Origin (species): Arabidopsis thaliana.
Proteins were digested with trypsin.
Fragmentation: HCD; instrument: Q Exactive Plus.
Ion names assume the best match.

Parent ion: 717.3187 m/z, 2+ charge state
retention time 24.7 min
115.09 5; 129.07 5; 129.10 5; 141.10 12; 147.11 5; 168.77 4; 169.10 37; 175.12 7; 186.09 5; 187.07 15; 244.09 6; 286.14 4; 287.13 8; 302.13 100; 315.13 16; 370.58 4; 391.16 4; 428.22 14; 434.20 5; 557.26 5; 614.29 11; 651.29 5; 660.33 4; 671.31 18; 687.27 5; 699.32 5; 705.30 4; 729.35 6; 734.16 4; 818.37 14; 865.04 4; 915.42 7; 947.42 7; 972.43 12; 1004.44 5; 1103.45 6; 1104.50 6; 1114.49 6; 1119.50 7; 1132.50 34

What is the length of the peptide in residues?
It contains 15 residues.

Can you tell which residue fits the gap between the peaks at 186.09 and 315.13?
The step is 129.04; glutamate (E) has residue mass 129.04 and matches it.

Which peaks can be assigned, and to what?
b2 (129.07) | internal-AP-CO (141.10) | internal-AP (169.10) | b3 (186.09) | y2-H2O (187.07) | internal-GGE (244.09) | a4 (287.13) | y3 (302.13) | b4 (315.13) | internal-GGEF (391.16) | internal-K(gg)GGA (428.22) | b8-H2O (687.27) | b8 (705.30) | y7 (729.35) | y9 (915.42) | b9 (947.42) | y10 (972.43) | b10 (1004.44) | a12 (1104.50) | b12-H2O (1114.49) | y11 (1119.50) | b12 (1132.50)

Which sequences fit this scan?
{"AGGEFGGEK(gg)GGAPAD": "99%"}